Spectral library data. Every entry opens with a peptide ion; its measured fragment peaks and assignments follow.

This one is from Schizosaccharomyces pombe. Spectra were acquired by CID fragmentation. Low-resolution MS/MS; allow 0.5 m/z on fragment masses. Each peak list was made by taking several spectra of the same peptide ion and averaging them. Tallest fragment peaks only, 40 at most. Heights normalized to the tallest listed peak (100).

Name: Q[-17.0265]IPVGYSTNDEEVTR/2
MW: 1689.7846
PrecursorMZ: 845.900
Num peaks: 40
375.40 2
389.30 3
421.40 3 b4
478.30 6 b5
504.20 4 y4
519.20 4
613.30 7 a6
641.30 18 b6
723.30 3
725.00 11 y13-H2O^2
728.20 4 b7
733.90 100 y13^2
748.40 5 y6
763.70 3
785.00 6
801.10 3
815.00 2
816.50 5
818.50 4
824.50 3
828.00 24
829.00 5
829.70 3
831.00 5
836.80 7 parent-H2O^2
918.70 4
919.80 4
943.00 2
963.40 5 y8
1032.70 2
1034.50 7
1037.60 3
1050.50 55 y9
1117.70 3
1187.20 2
1199.50 4
1270.50 12 y11
1316.70 3 b12
1415.50 10 b13
1516.40 7
Reliability: 99%

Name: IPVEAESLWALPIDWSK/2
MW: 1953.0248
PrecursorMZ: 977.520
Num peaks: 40
420.20 6 y3
508.30 4
510.10 4 b5
526.30 10
535.40 7 y4
553.10 4
639.40 9 b6
708.40 9 b7-H2O
726.30 10 b7
727.40 5
745.40 100 y6
746.50 22 y6 isotope
821.20 7 b8-H2O
839.30 12 b8
858.50 42 y7
859.50 13 y7 isotope
900.10 5
910.70 11
912.10 13 y16-H2O^2
929.50 46 y8
930.50 6 y8 isotope
938.90 5
949.00 5
955.40 15
959.30 15
1006.80 6
1013.20 8
1025.20 9
1096.40 33 b10
1097.70 18
1115.50 46 y9
1116.60 23 y9 isotope
1153.40 7
1191.40 9 b11-H2O
1209.70 42 b11
1210.40 15
1228.50 9 y10
1315.60 15 y11
1444.30 7
1534.20 5
Reliability: 99%

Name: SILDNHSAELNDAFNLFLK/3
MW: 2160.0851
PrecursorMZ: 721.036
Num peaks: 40
407.30 15 y3
541.60 14 y9^2
589.20 21
597.50 31 b11^2 or y10^2
634.40 59 y5
635.10 18
646.80 15
649.30 13
654.40 17
655.30 29 b12^2
655.90 26
672.50 18
675.70 13
682.00 45 b13-H2O^2
690.70 45 b13^2
691.50 25
755.90 18
764.20 15
781.40 92 y6
782.30 42 y6 isotope
820.90 16
836.30 15
852.50 54 y7
869.60 18
877.60 30
878.50 27
924.50 17 y16^2
942.70 13 b17-H2O^2
943.30 21
951.50 42 b17^2
967.50 82 y8 or b9
968.50 17
972.40 33
981.30 100 y17^2
991.70 22
999.10 17 b18-H2O^2
1007.70 26
1008.70 56
1081.60 28 y9
1082.70 14 y9 isotope
Reliability: 99%